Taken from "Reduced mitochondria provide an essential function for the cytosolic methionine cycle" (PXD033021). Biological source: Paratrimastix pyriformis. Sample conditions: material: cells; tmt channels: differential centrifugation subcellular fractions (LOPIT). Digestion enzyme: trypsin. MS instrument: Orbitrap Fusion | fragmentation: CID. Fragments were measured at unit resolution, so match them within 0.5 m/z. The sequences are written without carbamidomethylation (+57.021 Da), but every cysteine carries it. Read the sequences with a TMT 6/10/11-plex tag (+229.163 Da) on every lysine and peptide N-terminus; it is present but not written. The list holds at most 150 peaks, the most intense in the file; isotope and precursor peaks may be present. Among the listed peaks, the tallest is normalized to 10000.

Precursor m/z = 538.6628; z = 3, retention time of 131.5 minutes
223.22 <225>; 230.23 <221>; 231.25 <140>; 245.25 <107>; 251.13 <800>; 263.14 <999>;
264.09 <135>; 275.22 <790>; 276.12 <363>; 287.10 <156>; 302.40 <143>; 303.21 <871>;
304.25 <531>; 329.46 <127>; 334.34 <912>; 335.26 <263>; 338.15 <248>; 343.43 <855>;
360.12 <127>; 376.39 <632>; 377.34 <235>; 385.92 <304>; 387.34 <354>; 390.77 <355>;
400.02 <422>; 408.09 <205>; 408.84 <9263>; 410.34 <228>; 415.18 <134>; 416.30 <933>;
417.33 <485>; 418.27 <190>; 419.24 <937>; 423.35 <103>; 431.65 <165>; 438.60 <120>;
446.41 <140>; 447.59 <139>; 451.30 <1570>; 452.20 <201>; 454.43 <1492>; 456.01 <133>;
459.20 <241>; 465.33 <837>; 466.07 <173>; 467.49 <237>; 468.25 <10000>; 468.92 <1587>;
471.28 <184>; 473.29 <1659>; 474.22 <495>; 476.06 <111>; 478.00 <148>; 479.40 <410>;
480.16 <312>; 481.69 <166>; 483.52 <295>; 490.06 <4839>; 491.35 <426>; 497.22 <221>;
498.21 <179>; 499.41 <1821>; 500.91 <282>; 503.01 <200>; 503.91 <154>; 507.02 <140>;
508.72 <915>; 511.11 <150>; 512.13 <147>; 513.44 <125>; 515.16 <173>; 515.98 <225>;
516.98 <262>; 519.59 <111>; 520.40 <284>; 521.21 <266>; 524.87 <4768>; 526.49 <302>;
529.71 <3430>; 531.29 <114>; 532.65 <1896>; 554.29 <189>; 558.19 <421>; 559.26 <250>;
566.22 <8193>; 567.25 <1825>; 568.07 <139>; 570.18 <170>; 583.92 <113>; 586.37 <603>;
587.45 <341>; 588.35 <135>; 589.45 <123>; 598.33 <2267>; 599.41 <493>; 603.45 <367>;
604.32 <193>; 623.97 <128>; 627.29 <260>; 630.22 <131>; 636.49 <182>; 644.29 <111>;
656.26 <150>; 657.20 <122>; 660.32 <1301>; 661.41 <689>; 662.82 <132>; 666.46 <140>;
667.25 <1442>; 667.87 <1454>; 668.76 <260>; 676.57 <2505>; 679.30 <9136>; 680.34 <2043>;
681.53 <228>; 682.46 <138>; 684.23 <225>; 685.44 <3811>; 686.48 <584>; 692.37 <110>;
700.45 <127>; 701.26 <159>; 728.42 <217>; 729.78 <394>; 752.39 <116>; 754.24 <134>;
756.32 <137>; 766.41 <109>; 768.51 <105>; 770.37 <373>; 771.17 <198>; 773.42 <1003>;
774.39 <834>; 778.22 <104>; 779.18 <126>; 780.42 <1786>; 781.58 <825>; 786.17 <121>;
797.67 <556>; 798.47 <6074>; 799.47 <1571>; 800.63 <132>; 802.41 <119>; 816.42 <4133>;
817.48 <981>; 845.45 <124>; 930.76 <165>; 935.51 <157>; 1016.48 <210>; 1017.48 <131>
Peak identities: 263.14 (y2); 408.84 (y6^2+); 419.24 (y3); 451.30 (b10^3+); 465.33 (y7^2+); 468.25 (b7^2+); 499.41 (b3); 508.72 (y8^2+); 524.87 (b8^2+); 532.65 (prec-H2O^3+); 566.22 (y4); 567.25 (y4 13C); 598.33 (b4 or b9^2+); 667.87 (b10-NH3^2+ or b10-H2O^2+); 676.57 (b10^2+); 679.30 (y5); 680.34 (y5 13C); 685.44 (b5); 686.48 (b5 13C); 780.42 (b6-H2O); 781.58 (b6-H2O 13C); 798.47 (b6); 799.47 (b6 13C); 816.42 (y6); 817.48 (y6 13C); 1016.48 (y8); 1017.48 (y8 13C)
Matches: {"IGVVSIHLFRPF": "99%"}
Backbone bonds with an ion: 8 of 11
Protein: Pyruvate:ferredoxin oxidoreductase (PAPYR_12211, A0ABQ8U3W5)
Position in protein: 1009-1020
Organism: Paratrimastix pyriformis
Precursor neutral mass: 1612.967 Da
Residues the ladder does not order: I1-V3, P11-F12